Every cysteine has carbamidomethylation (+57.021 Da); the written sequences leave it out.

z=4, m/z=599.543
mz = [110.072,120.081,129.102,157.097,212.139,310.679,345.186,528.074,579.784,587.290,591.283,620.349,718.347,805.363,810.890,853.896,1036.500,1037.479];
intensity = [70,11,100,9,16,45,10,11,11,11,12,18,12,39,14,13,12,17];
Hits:
* M(ox)KKPSTSGQNFHSDVDYRGPK	0.60
* something else	0.40
Ions assigned: 110.072: H immonium | 120.081: F immonium | 129.102: y1-H2O | 212.139: b2-CH4SO | 310.679: y5 2+ | 345.186: b6 2+ | 587.290: y10 2+ | 620.349: y5 | 718.347: y6-NH3 | 853.896: y15 2+ | 1036.500: y9

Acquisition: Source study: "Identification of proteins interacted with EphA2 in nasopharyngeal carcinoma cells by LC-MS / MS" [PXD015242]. Taxon: Homo sapiens. The enzyme used for digestion was trypsin. MS/MS on Q Exactive, fragmentation by HCD.